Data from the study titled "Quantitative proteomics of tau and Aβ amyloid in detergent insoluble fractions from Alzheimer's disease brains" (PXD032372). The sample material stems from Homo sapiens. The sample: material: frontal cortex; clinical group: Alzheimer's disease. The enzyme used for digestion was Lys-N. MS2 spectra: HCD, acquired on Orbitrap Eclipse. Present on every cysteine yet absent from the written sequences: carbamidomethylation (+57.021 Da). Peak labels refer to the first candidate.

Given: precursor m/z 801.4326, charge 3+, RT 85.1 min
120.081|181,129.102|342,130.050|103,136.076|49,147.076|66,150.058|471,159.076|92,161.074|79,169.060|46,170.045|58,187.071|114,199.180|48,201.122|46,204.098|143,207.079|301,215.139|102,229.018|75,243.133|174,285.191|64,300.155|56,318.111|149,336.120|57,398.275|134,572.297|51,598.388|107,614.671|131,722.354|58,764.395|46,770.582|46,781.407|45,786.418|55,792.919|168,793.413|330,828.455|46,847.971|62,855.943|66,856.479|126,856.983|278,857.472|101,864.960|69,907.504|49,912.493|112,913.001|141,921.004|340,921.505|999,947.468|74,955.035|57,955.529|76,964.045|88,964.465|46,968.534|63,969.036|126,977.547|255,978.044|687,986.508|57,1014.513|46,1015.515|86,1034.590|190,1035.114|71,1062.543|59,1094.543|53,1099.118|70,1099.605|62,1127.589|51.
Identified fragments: {"y1": 150.058, "y2": 207.079, "y3": 336.120, "b3": 285.191, "b4": 398.275, "b6": 598.388, "b16(2+)": 856.479, "b17(2+)": 921.004, "b18(2+)": 977.547, "y3-H2O": 318.111, "b16-NH3(2+)": 847.971, "b17-NH3(2+)": 912.493, "b18-H2O(2+)": 968.534, "b18-NH3(2+)": 969.036, "int. IEG": 300.155, "b17-NH3(2+)+i": 913.001}
Peptide: KGVITVKDGKTLNDELEIIEGM, high, 90%
Mods: none
Calculated mass: 2401.2774 Da
Precursor error: -0.6 ppm
From protein: 60 kDa heat shock protein, mitochondrial (HSPD1, P10809)
Position in protein: 196-217
Species: Homo sapiens